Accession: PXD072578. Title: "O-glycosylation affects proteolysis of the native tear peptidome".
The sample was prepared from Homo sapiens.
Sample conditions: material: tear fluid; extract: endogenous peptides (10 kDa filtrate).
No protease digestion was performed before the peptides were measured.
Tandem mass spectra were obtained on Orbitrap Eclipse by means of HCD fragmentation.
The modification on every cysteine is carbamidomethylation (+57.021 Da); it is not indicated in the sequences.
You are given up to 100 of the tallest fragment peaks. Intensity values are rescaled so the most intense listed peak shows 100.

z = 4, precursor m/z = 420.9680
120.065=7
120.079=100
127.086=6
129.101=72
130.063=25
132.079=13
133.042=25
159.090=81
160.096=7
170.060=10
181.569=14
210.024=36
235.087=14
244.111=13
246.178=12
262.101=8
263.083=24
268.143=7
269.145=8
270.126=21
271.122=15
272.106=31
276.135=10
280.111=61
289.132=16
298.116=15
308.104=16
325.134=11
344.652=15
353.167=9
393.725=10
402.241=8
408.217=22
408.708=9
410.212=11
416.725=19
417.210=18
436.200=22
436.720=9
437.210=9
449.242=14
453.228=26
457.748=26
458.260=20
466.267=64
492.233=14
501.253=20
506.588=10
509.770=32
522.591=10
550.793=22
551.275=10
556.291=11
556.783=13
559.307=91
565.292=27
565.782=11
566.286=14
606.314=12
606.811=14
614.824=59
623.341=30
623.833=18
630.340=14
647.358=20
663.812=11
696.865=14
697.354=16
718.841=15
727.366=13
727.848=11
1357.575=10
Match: KCFQWQRNMRKV - 0.99
Modifications: only the fixed ones
Calculated mass: 1679.8501 Da
Mass error: -4.3 ppm
Intensity explained: 49%
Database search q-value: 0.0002
Source protein: Lactotransferrin (LTF, P02788)
Position in protein: 37-48
Measured neutral mass: 1679.843 Da
Fragment assignments: 120.079 -> immonium F, 559.307 -> y8²⁺, 159.090 -> immonium W, 466.267 -> y7²⁺, 280.111 -> CF-CO internal, 614.824 -> y9-NH3²⁺, 272.106 -> b2-NH3, 623.341 -> y9²⁺, 457.748 -> y7-NH3²⁺, 133.042 -> immonium C(cam), 436.200 -> b3, 550.793 -> y8-NH3²⁺, 647.358 -> y5, 308.104 -> CF internal, 289.132 -> b2, 271.122 -> b2-H2O, 696.865 -> y10²⁺, 630.340 -> y5-NH3, 246.178 -> y2, 276.135 -> FQ internal, 393.725 -> y6-NH3²⁺, 402.241 -> y6²⁺, 160.096 -> immonium W+i